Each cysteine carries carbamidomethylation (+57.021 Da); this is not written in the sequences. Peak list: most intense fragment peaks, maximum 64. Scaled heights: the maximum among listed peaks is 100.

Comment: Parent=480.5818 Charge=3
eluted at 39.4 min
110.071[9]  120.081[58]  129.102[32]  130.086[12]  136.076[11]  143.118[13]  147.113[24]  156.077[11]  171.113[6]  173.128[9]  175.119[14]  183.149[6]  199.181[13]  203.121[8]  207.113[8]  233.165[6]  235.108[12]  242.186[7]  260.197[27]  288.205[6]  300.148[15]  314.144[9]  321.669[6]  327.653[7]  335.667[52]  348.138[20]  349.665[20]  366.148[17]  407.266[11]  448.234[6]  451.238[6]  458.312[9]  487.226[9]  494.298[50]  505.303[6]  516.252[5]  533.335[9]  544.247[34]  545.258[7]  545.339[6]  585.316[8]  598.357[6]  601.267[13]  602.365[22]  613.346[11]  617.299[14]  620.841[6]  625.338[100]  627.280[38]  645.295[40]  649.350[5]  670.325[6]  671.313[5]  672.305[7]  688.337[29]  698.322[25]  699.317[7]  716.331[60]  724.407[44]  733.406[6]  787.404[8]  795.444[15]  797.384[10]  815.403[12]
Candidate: DRGTGGTAVMSFLK
ID confidence: 0.99
Competing matches: none
Formula: C61H102N18O20S; Precursor mass error: -0.2 ppm; Bond coverage: 9 of 13; Measured neutral mass: 1438.724 Da; Order taken from the database: D1-G5
Fragment ions: 625.338 (y5), 716.331 (b8), 120.081 (imm(F)), 494.298 (y4), 724.407 (y6), 645.295 (b7), 627.280 (b7-H2O), 544.247 (b6), 129.102 (y1-H2O), 688.337 (a8), 260.197 (y2), 698.322 (b8-H2O), 147.113 (y1), 348.138 (internal MSF-H2O), 349.665 (b8-H2O(2+)), 366.148 (internal MSF), 795.444 (y7), 617.299 (a7), 143.118 (internal AV-CO), 235.108 (b5-H2O(2+)), 815.403 (b9), 130.086 (y1-NH3), 156.077 (b3-H2O(2+)), 407.266 (y3), 797.384 (b9-H2O), 314.144 (b7-H2O(2+)), 487.226 (b5), 787.404 (a9), 242.186 (y2-H2O), 171.113 (internal AV), 516.252 (a6)

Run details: Conditions of this sample: run type: standard. The technique used to fragment the peptides was HCD. These are synthetic peptides, not a digest.